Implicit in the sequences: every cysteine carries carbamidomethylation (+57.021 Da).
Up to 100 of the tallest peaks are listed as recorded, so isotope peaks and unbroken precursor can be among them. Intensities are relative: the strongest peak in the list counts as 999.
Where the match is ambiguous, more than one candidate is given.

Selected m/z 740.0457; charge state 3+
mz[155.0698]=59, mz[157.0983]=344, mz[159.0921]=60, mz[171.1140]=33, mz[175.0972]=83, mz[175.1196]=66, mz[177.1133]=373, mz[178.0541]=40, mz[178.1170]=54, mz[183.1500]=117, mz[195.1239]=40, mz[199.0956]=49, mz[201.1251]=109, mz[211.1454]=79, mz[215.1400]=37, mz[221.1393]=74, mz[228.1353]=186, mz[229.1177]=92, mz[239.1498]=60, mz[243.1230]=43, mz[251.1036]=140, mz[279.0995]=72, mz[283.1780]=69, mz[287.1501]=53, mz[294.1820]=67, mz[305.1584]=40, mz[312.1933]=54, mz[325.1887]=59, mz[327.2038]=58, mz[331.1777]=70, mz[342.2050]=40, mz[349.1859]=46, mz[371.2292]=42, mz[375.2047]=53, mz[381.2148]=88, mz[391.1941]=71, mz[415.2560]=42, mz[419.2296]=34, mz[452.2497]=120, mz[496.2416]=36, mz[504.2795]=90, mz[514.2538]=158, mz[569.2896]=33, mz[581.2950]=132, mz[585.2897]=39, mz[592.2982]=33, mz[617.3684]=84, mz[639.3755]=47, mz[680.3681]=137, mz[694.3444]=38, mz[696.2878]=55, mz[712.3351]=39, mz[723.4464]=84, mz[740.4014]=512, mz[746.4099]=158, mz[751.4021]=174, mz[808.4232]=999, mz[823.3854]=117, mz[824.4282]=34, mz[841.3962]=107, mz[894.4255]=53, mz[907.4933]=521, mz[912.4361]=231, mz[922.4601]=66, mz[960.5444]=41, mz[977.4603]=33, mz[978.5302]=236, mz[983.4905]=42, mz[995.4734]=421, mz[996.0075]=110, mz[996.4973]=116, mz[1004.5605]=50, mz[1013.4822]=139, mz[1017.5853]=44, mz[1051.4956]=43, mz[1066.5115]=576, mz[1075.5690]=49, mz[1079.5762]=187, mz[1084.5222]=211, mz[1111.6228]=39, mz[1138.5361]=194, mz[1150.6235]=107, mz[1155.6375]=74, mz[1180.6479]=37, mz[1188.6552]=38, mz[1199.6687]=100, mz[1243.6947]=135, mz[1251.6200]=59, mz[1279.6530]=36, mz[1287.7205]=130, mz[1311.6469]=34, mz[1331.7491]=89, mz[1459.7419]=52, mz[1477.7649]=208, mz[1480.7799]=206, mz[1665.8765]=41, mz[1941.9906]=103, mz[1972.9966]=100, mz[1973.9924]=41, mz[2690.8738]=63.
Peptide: (carb)-LAPITSDPTEATAVGAVEASFK
How sure: 90%
Other possibilities: none close
Precursor mass error: -0.6 ppm
Protein: Pyruvate kinase PKM (PKM, P14618)
Protein positions: 401-422
Observed mass: 2217.115 Da
Order not fixed by the main ion series: I4-D7, P8-T9, F21-K22
Peak annotations: b1 (157.0983) | b2 (228.1353) | y2 (294.1820) | int(PIT) (312.1933) | b3 (325.1887) | int(VGAV) (327.2038) | y3 (381.2148) | y4 (452.2497) | int(PITSD) (514.2538) | y5 (581.2950) | y6 (680.3681) | y7 (751.4021) | y8 (808.4232) | y9 (907.4933) | y10 (978.5302) | y20^2 (996.0075) | y11 (1079.5762) | y12 (1150.6235) | y13 (1279.6530) | b13 (1311.6469) | y15-H2O (1459.7419) | y15 (1477.7649) | y20-H2O (1972.9966) | y20-H2O M+1 (1973.9924)

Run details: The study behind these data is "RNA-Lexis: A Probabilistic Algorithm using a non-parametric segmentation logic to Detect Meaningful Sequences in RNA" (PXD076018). Organism: Homo sapiens. The proteins were cleaved with trypsin. What were the spectra measured on? Orbitrap Exploris 480. Fragment peaks have been charge-reduced to 1+ wherever their charge could be determined.